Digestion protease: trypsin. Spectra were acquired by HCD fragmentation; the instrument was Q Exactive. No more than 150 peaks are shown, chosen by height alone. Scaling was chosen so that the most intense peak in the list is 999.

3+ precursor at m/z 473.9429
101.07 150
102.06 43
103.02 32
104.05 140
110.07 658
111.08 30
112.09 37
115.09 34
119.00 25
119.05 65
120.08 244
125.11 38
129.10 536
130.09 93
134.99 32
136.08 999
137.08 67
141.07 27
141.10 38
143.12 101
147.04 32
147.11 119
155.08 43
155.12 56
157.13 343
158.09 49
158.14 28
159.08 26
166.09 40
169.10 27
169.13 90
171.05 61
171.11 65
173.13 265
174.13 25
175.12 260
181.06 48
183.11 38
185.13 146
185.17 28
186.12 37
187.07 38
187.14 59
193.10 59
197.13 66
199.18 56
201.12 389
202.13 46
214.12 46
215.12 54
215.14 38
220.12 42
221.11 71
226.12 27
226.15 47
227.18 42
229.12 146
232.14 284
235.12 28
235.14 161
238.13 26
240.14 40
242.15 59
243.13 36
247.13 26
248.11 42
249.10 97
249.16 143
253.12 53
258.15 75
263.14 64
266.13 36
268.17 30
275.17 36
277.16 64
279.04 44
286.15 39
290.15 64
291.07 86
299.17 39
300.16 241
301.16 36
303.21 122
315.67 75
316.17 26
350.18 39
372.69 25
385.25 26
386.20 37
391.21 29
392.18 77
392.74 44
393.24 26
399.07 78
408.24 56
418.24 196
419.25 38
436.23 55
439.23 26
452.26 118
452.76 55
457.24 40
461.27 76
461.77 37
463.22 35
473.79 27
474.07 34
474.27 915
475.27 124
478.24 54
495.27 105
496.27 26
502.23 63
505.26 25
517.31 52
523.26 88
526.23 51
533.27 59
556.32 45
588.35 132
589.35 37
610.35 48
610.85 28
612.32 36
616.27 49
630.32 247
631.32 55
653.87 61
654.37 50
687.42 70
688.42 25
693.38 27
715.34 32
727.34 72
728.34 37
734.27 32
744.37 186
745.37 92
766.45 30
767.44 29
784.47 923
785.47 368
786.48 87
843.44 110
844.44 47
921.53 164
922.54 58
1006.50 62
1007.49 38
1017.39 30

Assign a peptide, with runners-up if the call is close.
  LSGLQHPVATLQR, near certain

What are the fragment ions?
175.12 is y1 +R | 517.31 is y4 +TLQ | 588.35 is y5 +A | 687.42 is y6 +V | 784.47 is y7 +P | 392.74 is y7^2 | 921.53 is y8 +H | 461.27 is y8^2 | 610.35 is y11^2 +GLQ | 653.87 is y12^2 +S | 201.12 is b2 +LS | 258.15 is b3 +G | 158.09 is y1-NH3 | 286.15 is y2-NH3 | 767.44 is y7-NH3 | 183.11 is b2-H2O | 240.14 is b3-H2O | 173.13 is a2 | 268.17 is int PVA | 299.17 is int GLQ | 385.25 is int VATL | 386.20 is int SGLQ | 436.23 is int GLQH | 101.07 is imm(Q) | 110.07 is imm(H) | 112.09 is imm(R-NH3) | 111.08 is imm(H) isotope | 174.13 is a2 isotope | 202.13 is b2 isotope | 393.24 is y7^2 isotope | 461.77 is y8^2 isotope | 589.35 is y5 isotope | 610.85 is y11^2 isotope | 654.37 is y12^2 isotope | 688.42 is y6 isotope | 785.47 is y7 isotope | 786.48 is y7 2nd isotope | 922.54 is y8 isotope

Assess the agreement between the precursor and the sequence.
The expected m/z is 473.9404, making the error +5.3 ppm.

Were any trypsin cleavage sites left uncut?
Zero missed sites.

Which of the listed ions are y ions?
y1, y4, y5, y6, y7, y8, y11 and y12.